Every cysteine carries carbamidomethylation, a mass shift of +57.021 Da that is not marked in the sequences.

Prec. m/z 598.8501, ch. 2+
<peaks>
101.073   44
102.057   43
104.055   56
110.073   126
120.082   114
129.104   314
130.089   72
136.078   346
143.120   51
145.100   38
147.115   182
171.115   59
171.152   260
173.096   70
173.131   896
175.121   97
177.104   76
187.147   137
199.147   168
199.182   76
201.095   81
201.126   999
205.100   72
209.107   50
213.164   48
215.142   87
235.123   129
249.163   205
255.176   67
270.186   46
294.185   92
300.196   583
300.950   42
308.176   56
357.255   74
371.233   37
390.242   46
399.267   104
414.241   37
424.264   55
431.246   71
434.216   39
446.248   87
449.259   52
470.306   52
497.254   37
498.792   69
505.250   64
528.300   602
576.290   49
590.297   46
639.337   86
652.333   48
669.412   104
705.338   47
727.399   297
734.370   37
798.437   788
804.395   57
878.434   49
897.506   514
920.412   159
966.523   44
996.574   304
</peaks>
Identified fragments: y1 +K at 147.115, y2 +F at 294.185, y3 +H at 431.246, y4 +P at 528.300, y6 +AQ at 727.399, y7 +A at 798.437, y8 +V at 897.506, y8++ at 449.259, y9 +V at 996.574, y9++ at 498.792, b2 +SI at 201.126, b3 +V at 300.196, b4 +V at 399.267, b5 +A at 470.306, y1-H2O at 129.104, y1-NH3 at 130.089, y5-NH3 at 639.337, a2 at 173.131, internal VA-CO at 143.120, internal VA at 171.115, internal VV-CO at 171.152, internal VV at 199.147, internal IV at 213.164, internal PH at 235.123, internal VVA at 270.186, imm(Q) at 101.073, imm(H) at 110.073, imm(F) at 120.082
Match: SIVVAAQPHFK (99%)
Mods: none
Elemental formula: C56H89N15O14
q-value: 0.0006

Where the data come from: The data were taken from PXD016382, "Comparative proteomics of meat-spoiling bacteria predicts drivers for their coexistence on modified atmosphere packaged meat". Sample conditions: material: bacterial cells; medium: meat simulation medium; time: exponential growth phase. Digested with trypsin. Fragmentation was carried out by HCD, with Q Exactive HF-X as the instrument.